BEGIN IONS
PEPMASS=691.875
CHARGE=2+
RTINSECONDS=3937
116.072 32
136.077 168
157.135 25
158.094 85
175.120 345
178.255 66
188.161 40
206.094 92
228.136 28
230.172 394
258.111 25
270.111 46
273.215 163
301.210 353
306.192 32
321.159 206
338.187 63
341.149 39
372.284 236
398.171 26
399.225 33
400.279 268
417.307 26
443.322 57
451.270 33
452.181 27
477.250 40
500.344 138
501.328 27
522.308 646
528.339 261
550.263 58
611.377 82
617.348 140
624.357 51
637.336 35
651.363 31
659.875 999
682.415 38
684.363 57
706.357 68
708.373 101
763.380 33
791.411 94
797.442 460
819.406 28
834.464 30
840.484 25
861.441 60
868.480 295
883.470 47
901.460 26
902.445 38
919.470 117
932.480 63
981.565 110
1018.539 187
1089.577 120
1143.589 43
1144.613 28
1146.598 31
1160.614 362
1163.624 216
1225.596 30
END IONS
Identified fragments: 175.120 = y1 +R, 338.187 = y2 +Y, 451.270 = y3 +I, 522.308 = y4 +A, 637.336 = y5 +D, 708.373 = y6 +A, 301.210 = b1 +(tmt)-A, 400.279 = b2 +V, 528.339 = b3 +Q, 861.441 = b6 +M(ox)AD, 932.480 = b7 +A, 158.094 = y1-17, 321.159 = y2-17, 791.411 = y7-64, 919.470 = y8-64, 1018.539 = y9-64, 611.377 = b4-64, 682.415 = b5-64, 797.442 = b6-64, 868.480 = b7-64, 981.565 = b8-64, 273.215 = a1, 372.284 = a2, 500.344 = a3, 659.875 = precursor-64^2, 258.111 = internal ADA, 136.077 = immonium Y, 230.172 = cleaved tag
Proposed peptide: (tmt)-AVQM(ox)ADAIYR, near certain
PTMs: a TMT 6/10/11-plex tag on the N-terminus and oxidation on M4
Monoisotopic mass: 1381.7227 Da
Backbone bonds with an ion: 9 of 9
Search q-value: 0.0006
Protein match: Dihydropteroate synthase (Dhaf_0151, B8FZD6)
Taxon: Desulfitobacterium hafniense
Measured neutral mass: 1381.735 Da

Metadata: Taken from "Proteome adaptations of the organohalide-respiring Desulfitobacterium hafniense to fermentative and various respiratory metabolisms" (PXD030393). The analysed material came from Desulfitobacterium hafniense DCB-2. Recorded for this sample: strain: DCB-2; material: cells; extract: OFF-Gel peptide fraction; fraction: 06. Digestion: trypsin. Fragmentation by HCD; spectra measured on Orbitrap Fusion Lumos.